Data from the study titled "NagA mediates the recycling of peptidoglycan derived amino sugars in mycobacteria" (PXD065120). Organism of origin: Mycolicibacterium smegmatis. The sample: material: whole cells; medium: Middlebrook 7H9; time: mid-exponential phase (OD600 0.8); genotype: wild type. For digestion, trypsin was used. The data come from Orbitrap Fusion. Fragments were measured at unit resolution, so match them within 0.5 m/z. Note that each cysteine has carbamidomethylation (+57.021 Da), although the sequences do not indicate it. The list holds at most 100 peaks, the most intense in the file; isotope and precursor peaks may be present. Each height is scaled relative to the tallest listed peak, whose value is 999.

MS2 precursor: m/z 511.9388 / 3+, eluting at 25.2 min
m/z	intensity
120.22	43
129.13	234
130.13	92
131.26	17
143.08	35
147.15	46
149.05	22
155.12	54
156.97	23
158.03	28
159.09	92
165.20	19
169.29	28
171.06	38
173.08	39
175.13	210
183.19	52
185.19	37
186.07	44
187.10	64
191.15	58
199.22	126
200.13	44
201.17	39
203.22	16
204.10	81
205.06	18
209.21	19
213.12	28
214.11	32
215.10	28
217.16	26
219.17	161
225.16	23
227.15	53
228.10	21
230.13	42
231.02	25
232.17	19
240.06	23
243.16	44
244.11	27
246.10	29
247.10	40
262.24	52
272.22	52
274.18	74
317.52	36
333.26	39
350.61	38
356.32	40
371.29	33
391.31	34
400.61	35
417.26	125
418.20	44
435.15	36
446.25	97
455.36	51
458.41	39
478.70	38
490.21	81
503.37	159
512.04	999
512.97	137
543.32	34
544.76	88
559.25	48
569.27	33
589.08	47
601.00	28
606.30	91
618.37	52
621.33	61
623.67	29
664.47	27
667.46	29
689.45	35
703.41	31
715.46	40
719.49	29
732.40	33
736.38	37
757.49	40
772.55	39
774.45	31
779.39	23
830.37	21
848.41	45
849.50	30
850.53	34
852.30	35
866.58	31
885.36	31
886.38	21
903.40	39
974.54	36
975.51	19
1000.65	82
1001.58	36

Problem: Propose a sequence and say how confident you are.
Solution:
* KAFVNAELRDGEGK: very high

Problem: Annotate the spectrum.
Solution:
120.22 → F immonium
129.13 → y1-H2O
147.15 → y1
204.10 → y2
333.26 → y3
446.25 → b4
543.32 → b5-NH3
544.76 → y10(2+)
703.41 → y13(2+)
774.45 → y7
903.40 → y8
974.54 → y9
975.51 → y9 M+1

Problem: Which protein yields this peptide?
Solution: Acyl-coenzyme A thioesterase THEM4 (MSMEG_0760, A0QQH8), residues 186 to 199.

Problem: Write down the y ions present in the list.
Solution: y1, y2, y3, y7, y8, y9, y10 and y13.

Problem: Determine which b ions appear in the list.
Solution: b4.